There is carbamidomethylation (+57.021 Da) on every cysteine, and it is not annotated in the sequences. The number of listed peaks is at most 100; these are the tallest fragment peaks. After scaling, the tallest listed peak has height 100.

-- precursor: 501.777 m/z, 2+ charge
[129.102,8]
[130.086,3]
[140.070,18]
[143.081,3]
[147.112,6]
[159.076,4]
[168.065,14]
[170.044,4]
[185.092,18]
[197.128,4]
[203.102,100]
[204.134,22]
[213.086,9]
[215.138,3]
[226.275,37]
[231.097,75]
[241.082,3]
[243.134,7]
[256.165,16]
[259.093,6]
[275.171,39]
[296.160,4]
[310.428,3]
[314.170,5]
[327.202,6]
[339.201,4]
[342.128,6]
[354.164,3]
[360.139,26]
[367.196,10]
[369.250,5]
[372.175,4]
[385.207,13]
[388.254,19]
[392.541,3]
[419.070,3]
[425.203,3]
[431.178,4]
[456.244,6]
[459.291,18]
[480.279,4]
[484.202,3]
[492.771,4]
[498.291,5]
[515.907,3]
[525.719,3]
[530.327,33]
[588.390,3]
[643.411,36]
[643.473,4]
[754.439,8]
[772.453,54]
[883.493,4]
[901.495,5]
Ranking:
  TEELAALAGK | confident
Molecular formula: C43H75N11O16
Calculated mass: 1001.5393 Da
Backbone bonds with an ion: 9 of 9
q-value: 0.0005
Protein's organism: Chlamydomonas reinhardtii
Neutral mass: 1001.539 Da
Labelled peaks: 203.102 [a_2+], 231.097 [b_2+], 772.453 [y_8+], 275.171 [y_3+], 643.411 [y_7+], 530.327 [y_6+], 360.139 [b_3+], 204.134 [y_2+], 388.254 [y_4+], 459.291 [y_5+], 256.165 [internal LAA], 385.207 [internal ELAA], 213.086 [b_2-H2O+], 129.102 [y_1-H2O+], 754.439 [y_8-H2O+], 243.134 [internal EL], 259.093 [internal EE], 342.128 [b_3-H2O+], 327.202 [internal AALA], 147.112 [y_1+], 369.250 [internal LAAL], 901.495 [y_9+], 314.170 [internal ELA], 372.175 [internal EEL], 883.493 [y_9-H2O+], 296.160 [internal ELA-H2O], 492.771 [parent-H2O++], 354.164 [internal EEL-H2O], 241.082 [internal EE-H2O], 130.086 [y_1-NH3+], 143.081 [internal AA], 215.138 [internal EL-CO]

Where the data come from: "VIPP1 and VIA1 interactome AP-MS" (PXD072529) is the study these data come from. The study covers Synechocystis sp. PCC 6803 and Chlamydomonas reinhardtii. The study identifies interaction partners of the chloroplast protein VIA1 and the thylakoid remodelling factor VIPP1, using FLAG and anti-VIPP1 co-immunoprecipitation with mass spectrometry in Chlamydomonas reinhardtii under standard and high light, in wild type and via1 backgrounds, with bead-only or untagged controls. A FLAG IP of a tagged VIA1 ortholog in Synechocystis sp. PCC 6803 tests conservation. Sample details: extract: co-immunoprecipitation eluate, in-gel trypsin digest. The proteins were cleaved with trypsin. Fragmentation method: HCD.